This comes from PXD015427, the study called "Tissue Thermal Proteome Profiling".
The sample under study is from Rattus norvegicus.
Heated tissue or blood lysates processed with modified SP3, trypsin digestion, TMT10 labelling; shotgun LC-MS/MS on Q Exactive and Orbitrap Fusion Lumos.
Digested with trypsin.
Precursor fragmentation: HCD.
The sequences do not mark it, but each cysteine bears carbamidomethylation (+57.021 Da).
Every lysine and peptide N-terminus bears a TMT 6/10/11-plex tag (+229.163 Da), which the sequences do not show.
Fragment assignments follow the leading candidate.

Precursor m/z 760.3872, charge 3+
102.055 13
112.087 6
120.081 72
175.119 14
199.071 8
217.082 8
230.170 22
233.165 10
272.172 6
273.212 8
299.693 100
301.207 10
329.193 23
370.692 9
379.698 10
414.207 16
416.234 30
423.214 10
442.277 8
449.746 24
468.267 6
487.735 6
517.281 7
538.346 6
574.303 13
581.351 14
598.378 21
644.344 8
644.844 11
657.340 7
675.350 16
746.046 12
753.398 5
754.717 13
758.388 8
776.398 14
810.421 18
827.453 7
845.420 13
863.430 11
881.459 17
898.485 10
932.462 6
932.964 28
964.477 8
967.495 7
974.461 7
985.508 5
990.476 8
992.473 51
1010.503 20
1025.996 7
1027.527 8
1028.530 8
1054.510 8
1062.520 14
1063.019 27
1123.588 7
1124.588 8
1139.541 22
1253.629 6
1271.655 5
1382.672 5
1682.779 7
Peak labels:
102.055: immonium E
112.087: immonium R-NH3
120.081: immonium F
175.119: y1
199.071: internal-DT-H2O
217.082: internal-DT
230.170: whole tag
272.172: y2
273.212: a1
299.693: y5++
301.207: b1
329.193: y3
416.234: b2
449.746: y9++
468.267: y4-NH3
517.281: b3
574.303: b4
581.351: y5-NH3
598.378: y5
644.344: y12++
644.844: y12++ iso1
657.340: b5-H2O
675.350: b5
753.398: y7-NH3
754.717: prec-NH3+++
758.388: b6-H2O
776.398: b6
810.421: y8-NH3
827.453: y8
845.420: b7-H2O
863.430: b7
881.459: y9-NH3
898.485: y9
932.462: y18++
964.477: a8
974.461: b8-H2O
992.473: b8
1010.503: y10-NH3
1027.527: y10
1028.530: y10 iso1
1123.588: y11-NH3
1124.588: y11-NH3 iso1
1139.541: b9
Top hit: ADTGTTSEFIEAGGDIRGPR
Conf.: almost certain
Elemental formula: C93[13C]4H156N27[15N]O35
Calculated monoisotopic mass: 2278.1392 Da
Mass error: +0.2 ppm
Cleavages seen: 16 of 19
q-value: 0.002
Protein's organism: Rattus norvegicus
Peptide ends: one end was not made by the enzyme
Order not fixed by the main ion series: G13-D15, I16-R17